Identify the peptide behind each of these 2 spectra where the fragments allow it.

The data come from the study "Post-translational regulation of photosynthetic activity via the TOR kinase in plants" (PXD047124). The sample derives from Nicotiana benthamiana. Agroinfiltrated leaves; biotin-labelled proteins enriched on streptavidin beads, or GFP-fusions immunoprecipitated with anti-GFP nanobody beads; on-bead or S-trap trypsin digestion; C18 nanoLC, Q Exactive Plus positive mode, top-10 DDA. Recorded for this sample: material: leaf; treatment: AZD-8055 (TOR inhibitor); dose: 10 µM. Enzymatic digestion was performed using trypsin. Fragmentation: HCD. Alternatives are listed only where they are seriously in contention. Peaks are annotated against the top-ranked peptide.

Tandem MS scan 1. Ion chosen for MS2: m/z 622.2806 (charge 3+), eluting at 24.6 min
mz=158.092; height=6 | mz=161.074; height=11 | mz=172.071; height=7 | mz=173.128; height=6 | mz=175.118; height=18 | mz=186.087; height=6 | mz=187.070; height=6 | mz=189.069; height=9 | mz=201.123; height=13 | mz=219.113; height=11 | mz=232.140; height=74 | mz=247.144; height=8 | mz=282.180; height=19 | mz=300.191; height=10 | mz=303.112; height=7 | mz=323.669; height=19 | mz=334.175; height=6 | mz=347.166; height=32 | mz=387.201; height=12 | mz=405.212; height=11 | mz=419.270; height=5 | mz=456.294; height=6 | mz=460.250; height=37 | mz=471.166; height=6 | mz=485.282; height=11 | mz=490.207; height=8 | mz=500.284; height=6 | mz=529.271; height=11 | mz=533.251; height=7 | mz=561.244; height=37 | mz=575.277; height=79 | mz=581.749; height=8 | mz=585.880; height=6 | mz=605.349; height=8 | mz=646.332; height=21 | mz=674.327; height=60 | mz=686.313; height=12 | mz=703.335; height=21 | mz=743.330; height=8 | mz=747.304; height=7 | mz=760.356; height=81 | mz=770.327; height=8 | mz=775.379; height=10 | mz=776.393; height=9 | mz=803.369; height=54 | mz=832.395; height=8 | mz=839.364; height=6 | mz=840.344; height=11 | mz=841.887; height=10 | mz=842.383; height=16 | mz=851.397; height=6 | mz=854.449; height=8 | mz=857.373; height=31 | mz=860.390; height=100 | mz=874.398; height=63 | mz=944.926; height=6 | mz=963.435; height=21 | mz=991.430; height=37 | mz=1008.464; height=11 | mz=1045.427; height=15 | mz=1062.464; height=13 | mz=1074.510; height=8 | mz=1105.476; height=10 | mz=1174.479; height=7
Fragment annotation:
175.118 y1 +R
232.140 y2 +G
347.166 y3 +D
460.250 y4 +L
575.277 y5 +D
703.335 y6 +Q
760.356 y7 +G
874.398 y8 +N
1062.464 y10 +GM
490.207 b4
561.244 b5 +A
674.327 b6 +I
803.369 b7 +E
860.390 b8 +G
991.430 b9 +M
1105.476 b10 +N
581.749 b11(2+) +G
158.092 y1-17
686.313 y6-17
743.330 y7-17
857.373 y8-17
1045.427 y10-17
1174.479 y11-17
842.383 b8-18
533.251 a5
646.332 a6
775.379 a7
832.395 a8
963.435 a9
161.074 internal GM-28
172.071 internal NG
186.087 internal GQ
187.070 internal DA
189.069 internal GM
303.112 internal GMN
Potential peptides:
#1 SMRDAIEGMNGQDLDGR 80%
#2 AM[Oxidation]RDAIEGMNGQDLDGR 10%
The fragments do not clearly separate these candidates.

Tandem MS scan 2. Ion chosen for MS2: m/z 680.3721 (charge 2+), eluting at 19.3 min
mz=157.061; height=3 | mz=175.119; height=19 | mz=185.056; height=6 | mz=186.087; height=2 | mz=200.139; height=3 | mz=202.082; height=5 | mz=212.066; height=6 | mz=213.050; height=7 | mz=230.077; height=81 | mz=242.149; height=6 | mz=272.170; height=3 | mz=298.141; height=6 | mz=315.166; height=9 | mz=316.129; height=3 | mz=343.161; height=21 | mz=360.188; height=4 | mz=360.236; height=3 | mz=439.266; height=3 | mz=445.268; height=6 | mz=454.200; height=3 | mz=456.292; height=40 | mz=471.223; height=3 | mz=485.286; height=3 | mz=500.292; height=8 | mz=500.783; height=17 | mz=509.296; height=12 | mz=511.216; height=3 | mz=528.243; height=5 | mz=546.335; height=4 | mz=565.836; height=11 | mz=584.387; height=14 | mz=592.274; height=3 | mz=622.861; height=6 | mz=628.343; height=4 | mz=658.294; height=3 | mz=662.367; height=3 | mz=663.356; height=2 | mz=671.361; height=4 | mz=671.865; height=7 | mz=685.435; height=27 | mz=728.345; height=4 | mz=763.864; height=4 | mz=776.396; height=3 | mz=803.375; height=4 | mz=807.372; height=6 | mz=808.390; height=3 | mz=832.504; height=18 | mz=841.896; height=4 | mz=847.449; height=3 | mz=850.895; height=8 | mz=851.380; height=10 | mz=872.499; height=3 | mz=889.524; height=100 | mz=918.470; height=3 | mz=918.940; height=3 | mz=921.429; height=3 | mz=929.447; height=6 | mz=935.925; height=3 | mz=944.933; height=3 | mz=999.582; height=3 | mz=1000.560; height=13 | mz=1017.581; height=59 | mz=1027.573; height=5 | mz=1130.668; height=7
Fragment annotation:
175.119 y1 +R
456.292 y4 +PAI
584.387 y5 +K
685.435 y6 +T
832.504 y7 +F
889.524 y8 +G
445.268 y8(2+)
1017.581 y9 +Q
509.296 y9(2+)
1130.668 y10 +I
565.836 y10(2+)
622.861 y11(2+) +N
230.077 b2 +DN
343.161 b3 +I
471.223 b4 +Q
528.243 b5 +G
439.266 y4-17
872.499 y8-17
999.582 y9-18
1000.560 y9-17
500.292 y9-18(2+)
500.783 y9-17(2+)
212.066 b2-18
213.050 b2-17
511.216 b5-17
202.082 a2
315.166 a3
671.361 precursor-18(2+)
671.865 precursor-17(2+)
186.087 internal QG
242.149 internal IQ
Potential peptides:
#1 DNIQGFTKPAIR 75%